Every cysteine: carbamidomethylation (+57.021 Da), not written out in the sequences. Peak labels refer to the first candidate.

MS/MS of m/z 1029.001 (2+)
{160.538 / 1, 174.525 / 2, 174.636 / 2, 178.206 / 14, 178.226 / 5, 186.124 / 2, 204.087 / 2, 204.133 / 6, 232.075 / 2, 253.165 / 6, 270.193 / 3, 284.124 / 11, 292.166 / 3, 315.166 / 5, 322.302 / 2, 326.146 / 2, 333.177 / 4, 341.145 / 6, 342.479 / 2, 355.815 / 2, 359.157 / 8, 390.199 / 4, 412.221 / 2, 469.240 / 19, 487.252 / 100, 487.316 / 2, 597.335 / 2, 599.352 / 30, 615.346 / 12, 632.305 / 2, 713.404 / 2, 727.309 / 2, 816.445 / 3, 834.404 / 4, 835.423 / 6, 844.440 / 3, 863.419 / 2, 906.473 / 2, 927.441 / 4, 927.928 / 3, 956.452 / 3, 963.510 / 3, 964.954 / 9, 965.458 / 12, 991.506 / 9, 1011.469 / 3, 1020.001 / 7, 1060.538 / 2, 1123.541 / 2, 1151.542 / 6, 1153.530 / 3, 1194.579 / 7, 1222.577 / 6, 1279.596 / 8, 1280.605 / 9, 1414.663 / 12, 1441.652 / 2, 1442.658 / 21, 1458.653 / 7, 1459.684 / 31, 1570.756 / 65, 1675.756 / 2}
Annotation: 204.13 [y2], 333.18 [y3], 390.20 [y4], 487.25 [y5], 615.35 [y6], 835.42 [y8], 906.47 [y9], 1458.65 [y13], 270.19 [b2], 599.35 [b5], 844.44 [b7], 991.51 [b8], 1151.54 [b9], 1222.58 [b10], 1279.60 [b11], 1442.66 [b12], 1570.76 [b13], 834.40 [b14^2+], 927.44 [b16^2+], 186.12 [y2-H2O], 315.17 [y3-H2O], 469.24 [y5-H2O], 597.34 [y6-H2O], 253.17 [b2-NH3], 816.45 [a7], 963.51 [a8], 1123.54 [a9], 1194.58 [a10], 1414.66 [a12], 1020.00 [precursor-H2O^2+], 232.08 [int CA], 284.12 [int PGE], 292.17 [int YK], 341.15 [int PGEG], 412.22 [int KPGE], 1280.61 [b11 isotope]
Best match: IRITDNMFCAGYKPGEGK (confidence 99%)
PTMs: only the fixed ones; Formula: C89H141N25O27S2; Share of listed intensity explained: 77%; Bonds covered: 12 of 17; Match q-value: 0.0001; Measured neutral mass: 2055.987 Da

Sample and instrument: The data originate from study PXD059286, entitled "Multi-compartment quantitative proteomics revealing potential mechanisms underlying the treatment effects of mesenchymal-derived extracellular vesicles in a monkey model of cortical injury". Organism of origin: Macaca mulatta. Sample details: material: depleted plasma; health: cortical injury of primary motor cortex; time: 14 days after injury (before second infusion). Protein cleavage by trypsin. Recorded with HCD fragmentation (instrument: Orbitrap Fusion Lumos).